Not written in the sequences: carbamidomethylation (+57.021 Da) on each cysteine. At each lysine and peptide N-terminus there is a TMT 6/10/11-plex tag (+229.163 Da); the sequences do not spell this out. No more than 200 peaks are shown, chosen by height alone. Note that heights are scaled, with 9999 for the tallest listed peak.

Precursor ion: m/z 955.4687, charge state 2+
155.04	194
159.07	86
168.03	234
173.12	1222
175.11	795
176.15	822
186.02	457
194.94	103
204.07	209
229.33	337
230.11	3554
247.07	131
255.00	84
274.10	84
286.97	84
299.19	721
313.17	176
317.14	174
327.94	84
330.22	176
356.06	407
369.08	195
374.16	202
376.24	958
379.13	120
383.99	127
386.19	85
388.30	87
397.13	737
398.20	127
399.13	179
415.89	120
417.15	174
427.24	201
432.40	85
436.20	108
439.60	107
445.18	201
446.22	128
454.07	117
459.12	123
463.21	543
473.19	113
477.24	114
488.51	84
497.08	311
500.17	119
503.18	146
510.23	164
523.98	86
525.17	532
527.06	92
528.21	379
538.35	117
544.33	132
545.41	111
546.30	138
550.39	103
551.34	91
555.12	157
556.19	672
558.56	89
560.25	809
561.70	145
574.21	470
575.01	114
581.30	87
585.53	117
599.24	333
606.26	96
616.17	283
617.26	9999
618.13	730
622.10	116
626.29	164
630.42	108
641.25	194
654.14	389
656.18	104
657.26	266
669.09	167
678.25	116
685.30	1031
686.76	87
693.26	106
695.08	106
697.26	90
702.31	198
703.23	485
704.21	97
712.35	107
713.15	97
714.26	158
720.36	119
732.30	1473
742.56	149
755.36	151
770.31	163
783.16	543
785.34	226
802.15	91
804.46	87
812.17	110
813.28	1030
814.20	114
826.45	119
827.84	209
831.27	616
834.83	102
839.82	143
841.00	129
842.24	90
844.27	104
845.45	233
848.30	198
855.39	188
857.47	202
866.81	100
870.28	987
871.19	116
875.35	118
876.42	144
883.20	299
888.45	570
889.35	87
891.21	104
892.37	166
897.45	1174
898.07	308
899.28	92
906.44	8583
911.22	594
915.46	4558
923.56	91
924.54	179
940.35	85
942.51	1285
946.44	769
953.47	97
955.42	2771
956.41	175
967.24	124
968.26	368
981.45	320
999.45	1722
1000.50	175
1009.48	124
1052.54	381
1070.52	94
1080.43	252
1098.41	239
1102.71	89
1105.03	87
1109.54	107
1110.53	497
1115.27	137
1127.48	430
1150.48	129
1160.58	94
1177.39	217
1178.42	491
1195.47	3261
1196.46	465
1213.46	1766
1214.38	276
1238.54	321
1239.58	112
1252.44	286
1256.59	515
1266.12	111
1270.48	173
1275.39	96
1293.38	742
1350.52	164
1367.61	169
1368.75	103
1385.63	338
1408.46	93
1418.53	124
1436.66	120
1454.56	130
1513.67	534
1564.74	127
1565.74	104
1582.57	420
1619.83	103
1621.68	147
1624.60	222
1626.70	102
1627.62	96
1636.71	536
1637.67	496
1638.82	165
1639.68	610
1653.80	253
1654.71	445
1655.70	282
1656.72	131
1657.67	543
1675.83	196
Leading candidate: S(ph)GAEEQGPIDGPSK
Confidence in the match: very high
Not ruled out: none
Theoretical neutral mass: 1908.9236 Da
Precursor error: -0.4 ppm
Bond coverage: 12 of 13
Source protein: Trans-Golgi network integral membrane protein 2 (TGOLN2, O43493)
Protein positions: 224-237
Protein's organism: Homo sapiens
Observed mass: 1908.923 Da
Order taken from the database: G2-A3
Marked peaks:
| m/z | ion |
|---|---|
| 356.06 | b2-H3PO4+ |
| 376.24 | y1+ |
| 397.13 | b1+ |
| 398.20 | b1+ 13C |
| 427.24 | b3-H3PO4+ |
| 445.18 | y2-H2O+ |
| 463.21 | y2+ |
| 497.08 | a3+ |
| 525.17 | b3+ |
| 556.19 | b4-H3PO4+ |
| 560.25 | y3+ |
| 599.24 | y4-H2O+ |
| 617.26 | y4+ |
| 618.13 | y4+ 13C |
| 654.14 | b4+ |
| 685.30 | b5-H3PO4+ |
| 732.30 | y5+ |
| 783.16 | b5+ |
| 813.28 | b6-H3PO4+ |
| 814.20 | b6-H3PO4+ 13C |
| 845.45 | y6+ |
| 870.28 | b7-H3PO4+ |
| 871.19 | b7-H3PO4+ 13C |
| 883.20 | a6+ |
| 906.44 | parent-H3PO4++ |
| 911.22 | b6+ |
| 942.51 | y7+ |
| 946.44 | parent-H2O++ |
| 968.26 | b7+ |
| 981.45 | y8-H2O+ |
| 999.45 | y8+ |
| 1000.50 | y8+ 13C |
| 1080.43 | b9-H3PO4+ |
| 1110.53 | y9-NH3+ |
| 1127.48 | y9+ |
| 1178.42 | b9+ |
| 1195.47 | b10-H3PO4+ |
| 1196.46 | b10-H3PO4+ 13C |
| 1238.54 | y10-H2O+ |
| 1252.44 | b11-H3PO4+ |
| 1256.59 | y10+ |
| 1293.38 | b10+ |
| 1385.63 | y11+ |
| 1513.67 | y13+ |

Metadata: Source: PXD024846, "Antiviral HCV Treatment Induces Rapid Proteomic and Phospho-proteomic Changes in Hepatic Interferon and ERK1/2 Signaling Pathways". The sample originates from Homo sapiens. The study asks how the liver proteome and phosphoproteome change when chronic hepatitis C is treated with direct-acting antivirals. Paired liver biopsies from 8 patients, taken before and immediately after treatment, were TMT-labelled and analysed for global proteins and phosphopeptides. The sample: material: liver biopsy; clinical group: chronic hepatitis C virus infection; treatment: before and after direct-acting antiviral therapy mixed in TMT plex. The experiment used Orbitrap Fusion as its mass spectrometer. Fragments were measured at unit resolution, so match them within 0.5 m/z.